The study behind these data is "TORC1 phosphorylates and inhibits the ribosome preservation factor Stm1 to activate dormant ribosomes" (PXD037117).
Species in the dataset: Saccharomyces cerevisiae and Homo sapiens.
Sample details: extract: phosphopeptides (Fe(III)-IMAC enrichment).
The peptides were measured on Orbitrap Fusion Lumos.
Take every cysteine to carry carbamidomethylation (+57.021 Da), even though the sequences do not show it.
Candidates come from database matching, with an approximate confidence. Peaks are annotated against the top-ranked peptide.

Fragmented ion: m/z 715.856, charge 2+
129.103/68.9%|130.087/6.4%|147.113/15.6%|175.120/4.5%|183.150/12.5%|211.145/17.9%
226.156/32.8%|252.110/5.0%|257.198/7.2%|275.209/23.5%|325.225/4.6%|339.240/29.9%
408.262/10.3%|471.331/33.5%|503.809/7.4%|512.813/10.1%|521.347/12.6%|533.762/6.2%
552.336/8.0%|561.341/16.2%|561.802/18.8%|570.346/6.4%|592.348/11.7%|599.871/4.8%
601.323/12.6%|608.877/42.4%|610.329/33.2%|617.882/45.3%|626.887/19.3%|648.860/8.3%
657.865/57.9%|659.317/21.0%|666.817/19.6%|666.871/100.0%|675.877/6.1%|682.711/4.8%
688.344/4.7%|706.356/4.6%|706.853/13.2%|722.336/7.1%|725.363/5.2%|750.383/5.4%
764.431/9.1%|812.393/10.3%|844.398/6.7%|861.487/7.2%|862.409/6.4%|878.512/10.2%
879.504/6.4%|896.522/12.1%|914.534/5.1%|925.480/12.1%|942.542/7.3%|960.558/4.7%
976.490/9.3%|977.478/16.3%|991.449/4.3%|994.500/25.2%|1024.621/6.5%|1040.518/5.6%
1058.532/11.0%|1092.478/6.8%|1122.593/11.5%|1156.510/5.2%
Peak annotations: 129.103 [y1-18] | 130.087 [y1-17] | 147.113 [y1] | 183.150 [a2] | 211.145 [b2] | 226.156 [int. PK] | 257.198 [y2-18] | 275.209 [y2] | 325.225 [int. PVK] | 339.240 [b3] | 408.262 [b4-98] | 471.331 [y4] | 521.347 [b5-98] | 561.802 [y10-98^2] | 610.329 [y11-98^2] | 659.317 [y11^2] | 666.871 [parent-98^2] | 688.344 [b6-18] | 706.356 [b6] | 706.853 [parent-18^2] | 725.363 [y6] | 812.393 [y7] | 862.409 [b8-98] | 925.480 [y8] | 994.500 [y9-98] | 1058.532 [b10-98] | 1092.478 [y9] | 1122.593 [y10-98] | 1156.510 [b10]
Best candidate: LPKS(ph)LSSS(ph)PVKK - moderate, 75%; or LPKS(ph)LSS(ph)SPVKK - very weak, 20%
Observed mass: 1429.697 Da